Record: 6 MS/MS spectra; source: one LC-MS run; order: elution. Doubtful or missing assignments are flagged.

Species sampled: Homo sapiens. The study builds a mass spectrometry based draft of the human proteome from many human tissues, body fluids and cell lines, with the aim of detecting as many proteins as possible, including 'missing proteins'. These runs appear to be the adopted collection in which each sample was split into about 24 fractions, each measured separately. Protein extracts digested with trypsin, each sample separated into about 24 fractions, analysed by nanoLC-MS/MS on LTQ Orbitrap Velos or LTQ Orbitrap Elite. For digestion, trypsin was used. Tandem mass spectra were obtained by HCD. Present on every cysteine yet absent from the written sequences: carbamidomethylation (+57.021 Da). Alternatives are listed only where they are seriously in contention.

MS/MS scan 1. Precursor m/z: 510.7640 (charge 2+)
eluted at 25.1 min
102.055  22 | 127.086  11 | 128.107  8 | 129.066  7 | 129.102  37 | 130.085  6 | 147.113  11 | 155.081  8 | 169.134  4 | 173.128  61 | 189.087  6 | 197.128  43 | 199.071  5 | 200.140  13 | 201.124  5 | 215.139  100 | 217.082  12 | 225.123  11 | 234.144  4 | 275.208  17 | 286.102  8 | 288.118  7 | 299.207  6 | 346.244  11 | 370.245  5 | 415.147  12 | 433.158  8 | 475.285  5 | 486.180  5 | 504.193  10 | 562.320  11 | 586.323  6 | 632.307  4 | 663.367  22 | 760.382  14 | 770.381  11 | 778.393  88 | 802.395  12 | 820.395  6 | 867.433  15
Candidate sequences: {"[Acetyl]-SIDTSEAKK": "almost certain"}
Precursor error: -0.1 ppm | Matched intensity: 62% | Neutral mass: 1019.513 Da
Annotation: 102.06 (a1) | 129.10 (y1-H2O) | 130.09 (y1-NH3) | 147.11 (y1) | 189.09 (TS internal) | 199.07 (DT-H2O internal) | 200.14 (AK internal) | 215.14 (a2) | 217.08 (DT internal) | 225.12 (b2-H2O) | 275.21 (y2) | 288.12 (SEA internal) | 346.24 (y3) | 433.16 (DTSE internal) | 475.29 (y4) | 562.32 (y5) | 663.37 (y6) | 760.38 (y7-H2O) | 778.39 (y7)

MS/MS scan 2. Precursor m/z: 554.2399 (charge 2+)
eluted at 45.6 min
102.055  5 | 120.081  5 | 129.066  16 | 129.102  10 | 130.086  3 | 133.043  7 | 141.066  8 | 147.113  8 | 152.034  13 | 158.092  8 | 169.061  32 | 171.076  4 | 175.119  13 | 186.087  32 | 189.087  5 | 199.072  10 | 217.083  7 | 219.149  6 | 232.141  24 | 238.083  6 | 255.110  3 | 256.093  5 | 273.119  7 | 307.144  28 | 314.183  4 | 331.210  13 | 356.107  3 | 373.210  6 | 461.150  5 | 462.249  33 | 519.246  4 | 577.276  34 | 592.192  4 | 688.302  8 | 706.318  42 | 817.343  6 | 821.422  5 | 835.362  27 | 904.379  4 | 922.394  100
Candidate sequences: {"GQSEEDMVGR": "almost certain"}
Precursor error: -0.9 ppm | Matched intensity: 75% | Neutral mass: 1106.465 Da
Annotation: 102.06 (imm. E) | 158.09 (a2) | 169.06 (b2-NH3) | 175.12 (y1) | 186.09 (b2) | 189.09 (SE-CO internal) | 199.07 (SE-H2O internal) | 217.08 (SE internal) | 232.14 (y2) | 255.11 (b3-H2O) | 256.09 (b3-NH3) | 273.12 (b3) | 314.18 (y3-NH3) | 331.21 (y3) | 461.15 (SEED internal) | 462.25 (y4) | 577.28 (y5) | 688.30 (y6-H2O) | 706.32 (y6) | 835.36 (y7) | 904.38 (y8-H2O) | 922.39 (y8)

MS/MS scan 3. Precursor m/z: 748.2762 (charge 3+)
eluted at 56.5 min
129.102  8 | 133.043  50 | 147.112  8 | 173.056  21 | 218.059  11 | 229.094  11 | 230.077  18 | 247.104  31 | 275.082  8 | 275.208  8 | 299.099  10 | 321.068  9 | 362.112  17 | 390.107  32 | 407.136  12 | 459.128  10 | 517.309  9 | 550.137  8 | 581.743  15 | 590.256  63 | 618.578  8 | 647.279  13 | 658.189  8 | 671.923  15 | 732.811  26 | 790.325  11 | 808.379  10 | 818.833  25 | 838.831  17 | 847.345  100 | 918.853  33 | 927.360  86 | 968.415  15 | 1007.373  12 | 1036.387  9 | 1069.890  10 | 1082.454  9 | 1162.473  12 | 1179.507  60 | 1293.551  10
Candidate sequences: {"DGGCCGGDGNNPNCCMNQKK": "almost certain"}
Precursor error: -0.5 ppm | Matched intensity: 89% | Neutral mass: 2241.807 Da
Annotation: 129.10 (y1-H2O) | 133.04 (imm. C(cam)) | 147.11 (y1) | 173.06 (b2) | 218.06 (GC internal) | 229.09 (NN internal) | 230.08 (b3) | 275.08 (NC internal) | 275.21 (y2) | 321.07 (CC internal) | 362.11 (a4) | 390.11 (b4) | 517.31 (y4) | 550.14 (b5) | 581.74 (y9-NH3++) | 590.26 (y9++) | 647.28 (y10++) | 671.92 (y17+++) | 732.81 (y12++) | 790.33 (y13++) | 808.38 (y6) | 818.83 (y14++) | 838.83 (y15-NH3++) | 847.35 (y15++) | 918.85 (y16-NH3++) | 927.36 (y16++) | 968.42 (y7) | 1007.37 (y17++) | 1082.45 (y8) | 1162.47 (y9-NH3) | 1179.51 (y9) | 1293.55 (y10)

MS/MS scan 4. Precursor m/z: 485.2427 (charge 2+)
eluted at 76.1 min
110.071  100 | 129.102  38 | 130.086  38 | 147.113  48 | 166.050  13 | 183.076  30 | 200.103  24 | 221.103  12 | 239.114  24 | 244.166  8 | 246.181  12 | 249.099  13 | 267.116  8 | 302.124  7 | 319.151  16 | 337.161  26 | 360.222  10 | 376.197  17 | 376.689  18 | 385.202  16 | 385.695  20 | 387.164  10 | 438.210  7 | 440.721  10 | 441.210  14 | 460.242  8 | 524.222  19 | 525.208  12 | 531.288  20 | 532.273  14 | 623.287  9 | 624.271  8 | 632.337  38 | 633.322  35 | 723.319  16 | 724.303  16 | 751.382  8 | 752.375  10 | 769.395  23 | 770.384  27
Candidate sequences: {"AQHTGN[Deamidated]NVK": "about even", "AQHTGNNVK with an M+1 precursor": "less likely", "AQHTGNN[Deamidated]VK": "less likely"}
Neutral mass: 968.471 Da
Annotation (top candidate): 110.07 (imm. H) | 129.10 (y1-H2O) | 130.09 (y1-NH3) | 147.11 (y1) | 183.08 (b2-NH3) | 200.10 (b2) | 239.11 (b5-H2O++) | 246.18 (y2) | 319.15 (b3-H2O) | 337.16 (b3) | 360.22 (y3) | 376.69 (y7-H2O++) | 385.70 (y7++) | 438.21 (b4) | 440.72 (y8-H2O++) | 441.21 (y8-NH3++) | 532.27 (y5) | 633.32 (y6) | 724.30 (b7) | 752.38 (y7-H2O) | 770.38 (y7)

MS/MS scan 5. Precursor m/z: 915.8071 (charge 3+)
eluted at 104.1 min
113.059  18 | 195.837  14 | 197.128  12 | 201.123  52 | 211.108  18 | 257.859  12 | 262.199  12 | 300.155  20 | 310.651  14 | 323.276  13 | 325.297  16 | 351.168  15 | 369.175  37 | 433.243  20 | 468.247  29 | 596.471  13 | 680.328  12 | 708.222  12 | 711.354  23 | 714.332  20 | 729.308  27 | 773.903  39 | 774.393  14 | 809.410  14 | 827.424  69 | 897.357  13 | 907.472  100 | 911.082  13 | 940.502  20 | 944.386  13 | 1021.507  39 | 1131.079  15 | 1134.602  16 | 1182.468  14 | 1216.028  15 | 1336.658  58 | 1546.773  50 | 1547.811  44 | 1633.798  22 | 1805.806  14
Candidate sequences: {"[Acetyl]-SVASVGGNIITASPISDLNPVFMASGAK": "highly likely"}
Precursor error: -2.2 ppm | Matched intensity: 66% | Neutral mass: 2744.399 Da
Annotation: 197.13 (PV internal) | 201.12 (a2) | 211.11 (b2-H2O) | 300.16 (b3) | 369.18 (b4-H2O) | 433.24 (y5) | 468.25 (b5-H2O) | 711.35 (y7) | 714.33 (b8) | 773.90 (y15++) | 809.41 (b9-H2O) | 827.42 (b9) | 907.47 (y9) | 940.50 (b10) | 1021.51 (y10) | 1134.60 (y11) | 1336.66 (y13) | 1546.77 (y15) | 1633.80 (y16)

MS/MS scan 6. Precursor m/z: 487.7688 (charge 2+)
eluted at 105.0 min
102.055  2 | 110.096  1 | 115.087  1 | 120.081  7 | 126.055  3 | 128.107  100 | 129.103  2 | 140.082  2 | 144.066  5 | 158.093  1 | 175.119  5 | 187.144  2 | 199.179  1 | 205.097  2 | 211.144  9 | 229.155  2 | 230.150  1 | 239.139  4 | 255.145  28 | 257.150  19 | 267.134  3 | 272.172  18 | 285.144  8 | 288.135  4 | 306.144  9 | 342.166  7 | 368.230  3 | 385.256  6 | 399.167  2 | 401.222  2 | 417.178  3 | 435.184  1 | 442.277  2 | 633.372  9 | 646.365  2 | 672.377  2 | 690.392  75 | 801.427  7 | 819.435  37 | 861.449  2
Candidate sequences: {"[Acetyl]-LEGFTLPR": "almost certain"}
Precursor error: -0.2 ppm | Matched intensity: 91% | Neutral mass: 973.523 Da
Annotation: 102.06 (imm. E) | 120.08 (imm. F) | 128.11 (a1) | 158.09 (y1-NH3) | 175.12 (y1) | 205.10 (GF internal) | 211.14 (LP internal) | 255.15 (y2-NH3) | 257.15 (a2) | 267.13 (b2-H2O) | 272.17 (y2) | 285.14 (b2) | 288.14 (GFT-H2O internal) | 306.14 (GFT internal) | 342.17 (b3) | 368.23 (y3-NH3) | 385.26 (y3) | 435.18 (EGFT internal) | 633.37 (y5) | 672.38 (y6-H2O) | 690.39 (y6) | 801.43 (y7-H2O) | 819.44 (y7)